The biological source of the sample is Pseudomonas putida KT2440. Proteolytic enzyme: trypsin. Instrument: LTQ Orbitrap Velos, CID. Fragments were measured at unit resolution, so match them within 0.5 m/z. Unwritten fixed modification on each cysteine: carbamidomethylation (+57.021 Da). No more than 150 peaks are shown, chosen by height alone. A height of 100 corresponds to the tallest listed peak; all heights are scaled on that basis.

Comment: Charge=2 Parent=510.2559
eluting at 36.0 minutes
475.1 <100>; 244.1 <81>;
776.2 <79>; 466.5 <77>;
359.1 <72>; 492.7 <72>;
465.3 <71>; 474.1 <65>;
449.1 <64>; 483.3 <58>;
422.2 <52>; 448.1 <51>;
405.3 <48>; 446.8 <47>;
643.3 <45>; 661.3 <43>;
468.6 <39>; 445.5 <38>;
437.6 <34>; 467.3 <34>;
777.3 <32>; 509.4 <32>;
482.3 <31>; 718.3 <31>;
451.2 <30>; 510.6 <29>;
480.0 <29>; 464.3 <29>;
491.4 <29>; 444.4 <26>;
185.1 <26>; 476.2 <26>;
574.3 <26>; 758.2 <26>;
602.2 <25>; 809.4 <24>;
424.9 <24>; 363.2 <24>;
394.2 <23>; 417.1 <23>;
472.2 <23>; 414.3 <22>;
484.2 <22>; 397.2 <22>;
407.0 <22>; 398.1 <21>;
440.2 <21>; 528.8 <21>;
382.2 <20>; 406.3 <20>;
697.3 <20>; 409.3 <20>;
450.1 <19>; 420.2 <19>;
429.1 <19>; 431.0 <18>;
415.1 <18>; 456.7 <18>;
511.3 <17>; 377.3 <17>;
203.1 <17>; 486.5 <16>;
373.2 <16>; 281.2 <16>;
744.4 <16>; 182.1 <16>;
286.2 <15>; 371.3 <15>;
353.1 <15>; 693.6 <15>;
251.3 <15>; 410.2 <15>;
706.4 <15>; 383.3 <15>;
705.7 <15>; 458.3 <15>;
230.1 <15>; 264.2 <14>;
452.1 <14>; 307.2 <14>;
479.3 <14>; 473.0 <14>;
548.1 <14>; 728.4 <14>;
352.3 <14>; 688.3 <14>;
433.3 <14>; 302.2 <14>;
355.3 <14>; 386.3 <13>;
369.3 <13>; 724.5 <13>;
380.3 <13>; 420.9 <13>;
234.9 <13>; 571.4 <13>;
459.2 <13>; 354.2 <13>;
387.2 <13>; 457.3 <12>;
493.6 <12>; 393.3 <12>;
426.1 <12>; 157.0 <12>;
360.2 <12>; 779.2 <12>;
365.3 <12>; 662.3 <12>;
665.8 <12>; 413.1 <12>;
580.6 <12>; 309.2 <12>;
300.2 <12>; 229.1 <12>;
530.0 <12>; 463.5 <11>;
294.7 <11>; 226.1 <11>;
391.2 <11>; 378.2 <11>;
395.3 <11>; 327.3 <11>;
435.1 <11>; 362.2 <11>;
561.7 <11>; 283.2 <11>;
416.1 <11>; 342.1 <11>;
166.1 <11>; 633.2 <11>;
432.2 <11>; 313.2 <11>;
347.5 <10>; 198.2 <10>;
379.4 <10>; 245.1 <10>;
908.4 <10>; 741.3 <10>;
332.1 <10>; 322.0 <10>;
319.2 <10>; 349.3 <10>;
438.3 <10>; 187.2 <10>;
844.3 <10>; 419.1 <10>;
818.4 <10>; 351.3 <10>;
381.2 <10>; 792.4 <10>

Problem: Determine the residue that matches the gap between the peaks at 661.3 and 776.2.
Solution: The gap comes to 114.9. The residue that fits is aspartate (D), residue mass 115.0.

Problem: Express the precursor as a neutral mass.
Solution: First m/z − 1.00728, then × 2: 1018.497 Da.

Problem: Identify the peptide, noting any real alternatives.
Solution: SDVM[+15.9949]VLDPK (0.98)

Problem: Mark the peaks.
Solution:
244.1 y2
359.1 y3
472.2 y4
718.3 y6
449.1 b4
548.1 b5
661.3 b6
776.2 b7
226.1 y2-H2O
643.3 b6-H2O
360.2 y3 iso1
450.1 b4 iso1
662.3 b6 iso1
777.3 b7 iso1